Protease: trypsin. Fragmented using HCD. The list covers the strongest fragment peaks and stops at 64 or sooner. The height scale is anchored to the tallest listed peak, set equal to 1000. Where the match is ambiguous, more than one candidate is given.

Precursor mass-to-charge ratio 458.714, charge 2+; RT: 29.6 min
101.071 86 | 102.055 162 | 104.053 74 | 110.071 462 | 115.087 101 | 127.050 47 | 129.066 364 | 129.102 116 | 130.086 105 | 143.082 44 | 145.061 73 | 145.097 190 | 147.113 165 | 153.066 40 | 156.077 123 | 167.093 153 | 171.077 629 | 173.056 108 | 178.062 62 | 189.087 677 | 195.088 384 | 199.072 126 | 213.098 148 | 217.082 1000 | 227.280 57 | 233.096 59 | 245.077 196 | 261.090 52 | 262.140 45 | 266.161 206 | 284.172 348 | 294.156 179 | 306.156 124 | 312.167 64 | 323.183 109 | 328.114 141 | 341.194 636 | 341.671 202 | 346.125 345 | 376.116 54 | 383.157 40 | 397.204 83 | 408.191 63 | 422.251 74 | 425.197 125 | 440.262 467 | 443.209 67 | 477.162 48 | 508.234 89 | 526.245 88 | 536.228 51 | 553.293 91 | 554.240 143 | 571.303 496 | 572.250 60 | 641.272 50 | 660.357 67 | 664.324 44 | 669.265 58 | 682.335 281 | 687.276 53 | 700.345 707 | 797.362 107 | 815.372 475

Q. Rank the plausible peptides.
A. TDEMVGHK
Conf.: high, 99%
Alternative assignments: nothing close

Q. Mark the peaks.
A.
147.113: y1
284.172: y2
341.194: y3
440.262: y4
571.303: y5
700.345: y6
815.372: y7
408.191: y7²⁺
217.082: b2
346.125: b3
477.162: b4
129.102: y1-H2O
130.086: y1-NH3
266.161: y2-H2O
323.183: y3-H2O
422.251: y4-H2O
682.335: y6-H2O
341.671: y6-H2O²⁺
797.362: y7-H2O
199.072: b2-H2O
328.114: b3-H2O
189.087: a2
167.093: internal GH-CO
195.088: internal GH
233.096: internal EM-CO
245.077: internal DE
261.090: internal EM
294.156: internal VGH
376.116: internal DEM
425.197: internal MVGH
102.055: Imm-E
104.053: Imm-M
110.071: Imm-H

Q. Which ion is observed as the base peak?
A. The identity of the m/z 217.082 peak is b2: the first 2 residues (TD), charge 1+.

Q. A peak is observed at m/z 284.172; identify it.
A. m/z 284.172, ion y2, the last 2 residues (HK), charge 1+.

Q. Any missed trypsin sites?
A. No missed cleavages.

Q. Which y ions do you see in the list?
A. y1, y2, y3, y4, y5, y6 and y7.